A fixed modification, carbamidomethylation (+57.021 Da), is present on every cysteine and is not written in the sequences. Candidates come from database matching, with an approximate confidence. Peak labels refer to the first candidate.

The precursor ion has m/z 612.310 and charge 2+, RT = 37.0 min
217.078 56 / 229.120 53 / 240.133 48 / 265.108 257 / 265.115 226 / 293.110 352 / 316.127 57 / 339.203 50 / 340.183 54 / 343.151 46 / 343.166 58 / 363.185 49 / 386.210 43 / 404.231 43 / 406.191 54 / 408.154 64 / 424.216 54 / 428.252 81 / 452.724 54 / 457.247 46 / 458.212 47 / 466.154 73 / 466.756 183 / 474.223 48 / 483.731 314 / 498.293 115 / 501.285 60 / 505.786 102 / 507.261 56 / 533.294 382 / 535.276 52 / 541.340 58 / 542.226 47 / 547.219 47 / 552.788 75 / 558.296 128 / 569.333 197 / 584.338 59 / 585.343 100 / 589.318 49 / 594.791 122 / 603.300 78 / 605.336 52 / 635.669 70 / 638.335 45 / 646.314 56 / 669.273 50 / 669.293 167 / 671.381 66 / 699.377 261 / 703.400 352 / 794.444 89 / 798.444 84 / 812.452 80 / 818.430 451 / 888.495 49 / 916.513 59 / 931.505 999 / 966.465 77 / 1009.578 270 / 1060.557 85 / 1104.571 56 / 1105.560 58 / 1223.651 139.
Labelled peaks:
y2-H2O	217.078
int. LD	229.120
a2	265.115
b2	293.110
y3	363.185
b3	406.191
y9-H2O++	457.247
y5	533.294
b10++	552.788
p-H2O++	603.300
y7	703.400
y8	818.430
y9	931.505
y10	1060.557
b10	1104.571
Best match: YELDGLGLKDT
ID confidence: confident, 99%
Chemical formula: C54H86N12O20; From protein: TonB-dependent receptor (CCNA_00210, A0A0H3C4Q2); Residues: 749-759; Taxon: Caulobacter vibrioides; Termini: one end was not made by the enzyme

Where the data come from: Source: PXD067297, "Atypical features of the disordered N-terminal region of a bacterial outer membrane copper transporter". The sample analysed here came from Caulobacter vibrioides NA1000. Sample details: strain: NA1000; medium: PYE. Digestion enzyme: trypsin. The peptides were measured on timsTOF Pro.